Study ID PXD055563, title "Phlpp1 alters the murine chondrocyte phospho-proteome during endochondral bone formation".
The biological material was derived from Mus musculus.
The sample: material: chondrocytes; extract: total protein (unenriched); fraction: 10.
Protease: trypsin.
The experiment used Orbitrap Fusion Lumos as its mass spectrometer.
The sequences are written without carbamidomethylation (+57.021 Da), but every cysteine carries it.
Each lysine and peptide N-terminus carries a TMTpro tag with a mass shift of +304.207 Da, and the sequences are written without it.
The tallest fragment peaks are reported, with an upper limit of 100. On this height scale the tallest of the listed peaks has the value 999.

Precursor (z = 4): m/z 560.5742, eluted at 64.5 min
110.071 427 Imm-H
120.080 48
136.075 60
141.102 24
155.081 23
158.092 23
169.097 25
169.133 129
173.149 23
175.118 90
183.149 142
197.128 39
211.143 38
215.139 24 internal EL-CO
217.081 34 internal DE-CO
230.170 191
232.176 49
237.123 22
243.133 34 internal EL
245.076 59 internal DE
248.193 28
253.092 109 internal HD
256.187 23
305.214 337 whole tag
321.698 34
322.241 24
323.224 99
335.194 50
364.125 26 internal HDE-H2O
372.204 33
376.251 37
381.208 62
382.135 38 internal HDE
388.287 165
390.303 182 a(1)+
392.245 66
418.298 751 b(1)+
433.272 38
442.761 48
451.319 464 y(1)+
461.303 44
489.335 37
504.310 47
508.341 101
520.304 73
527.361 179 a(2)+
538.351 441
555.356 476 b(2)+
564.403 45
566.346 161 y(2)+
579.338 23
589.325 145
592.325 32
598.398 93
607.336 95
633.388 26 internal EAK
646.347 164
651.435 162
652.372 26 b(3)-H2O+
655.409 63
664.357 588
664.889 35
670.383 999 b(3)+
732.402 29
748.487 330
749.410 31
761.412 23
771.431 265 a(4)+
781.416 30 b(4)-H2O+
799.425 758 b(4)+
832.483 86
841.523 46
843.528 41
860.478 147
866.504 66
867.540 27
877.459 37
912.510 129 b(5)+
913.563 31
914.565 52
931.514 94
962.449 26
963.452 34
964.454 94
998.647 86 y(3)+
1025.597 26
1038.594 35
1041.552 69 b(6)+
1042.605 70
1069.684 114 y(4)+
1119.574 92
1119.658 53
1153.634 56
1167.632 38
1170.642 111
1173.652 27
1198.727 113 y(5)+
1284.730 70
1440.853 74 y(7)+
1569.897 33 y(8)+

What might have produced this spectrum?
LHDELEEAKDK (99%)

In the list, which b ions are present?
b1, b2, b3, b4, b5 and b6.

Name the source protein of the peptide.
Eukaryotic translation initiation factor 4 gamma 3 (Eif4g3, Q80XI3), residues 869 to 879.